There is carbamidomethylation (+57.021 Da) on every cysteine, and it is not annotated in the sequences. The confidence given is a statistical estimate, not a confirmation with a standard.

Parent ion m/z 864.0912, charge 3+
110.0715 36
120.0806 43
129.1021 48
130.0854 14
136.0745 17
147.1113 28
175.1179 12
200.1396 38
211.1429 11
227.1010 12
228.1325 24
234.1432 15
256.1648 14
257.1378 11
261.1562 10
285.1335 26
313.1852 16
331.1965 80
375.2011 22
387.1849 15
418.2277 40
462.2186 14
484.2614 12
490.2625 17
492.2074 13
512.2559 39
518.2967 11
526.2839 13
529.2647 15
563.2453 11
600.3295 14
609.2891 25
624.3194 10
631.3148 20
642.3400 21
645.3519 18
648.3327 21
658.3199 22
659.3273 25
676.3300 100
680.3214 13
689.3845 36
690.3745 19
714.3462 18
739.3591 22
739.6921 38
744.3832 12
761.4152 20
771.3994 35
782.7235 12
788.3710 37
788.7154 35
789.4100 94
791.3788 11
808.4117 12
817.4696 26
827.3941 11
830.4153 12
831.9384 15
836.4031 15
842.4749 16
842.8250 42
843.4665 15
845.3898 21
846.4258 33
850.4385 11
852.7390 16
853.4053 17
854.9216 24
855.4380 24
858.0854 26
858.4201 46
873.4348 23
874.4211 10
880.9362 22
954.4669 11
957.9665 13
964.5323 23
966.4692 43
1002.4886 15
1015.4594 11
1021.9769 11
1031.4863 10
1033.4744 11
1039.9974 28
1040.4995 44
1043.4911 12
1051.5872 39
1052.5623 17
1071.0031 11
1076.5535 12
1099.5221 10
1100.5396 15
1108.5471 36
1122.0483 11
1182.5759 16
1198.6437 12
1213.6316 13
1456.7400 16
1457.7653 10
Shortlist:
1) NLFHFGESTTGSNFSFKSALSPSK (confident)
PTMs: none
Error: +0.7 ppm
Residues whose order the peaks leave open: N1-L2, G6-E7, S8-T9, G11-N13, S18-L20
Fragment matches:
ion	m/z
immonium H	110.0715
immonium F	120.0806
y1-H2O	129.1021
y1-NH3	130.0854
y1	147.1113
a2	200.1396
b2	228.1325
y2	234.1432
internal FH-CO	257.1378
internal LF	261.1562
internal FH	285.1335
y3-H2O	313.1852
y3	331.1965
b3	375.2011
y4	418.2277
a4	484.2614
b4	512.2559
y10++	526.2839
y12-NH3++	648.3327
b5	659.3273
y7	689.3845
y21+++	739.3591
y21+++ isotope	739.6921
y8	817.4696
b7-H2O	827.3941
b7	845.3898
p-H2O+++	858.0854
p-NH3+++	858.4201
y17++	873.4348
y19-NH3++	957.9665
y9	964.5323
y19++	966.4692
b9-H2O	1015.4594
b19-NH3++	1021.9769
y20-NH3++	1031.4863
b9	1033.4744
y20++	1039.9974
y20++ isotope	1040.4995
y10	1051.5872
y21-H2O++	1099.5221
y21++	1108.5471
y11	1198.6437
y14	1456.7400

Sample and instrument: Sample conditions: run type: standard. The method of fragmentation was HCD. No biological sample was used; the peptides were synthesised.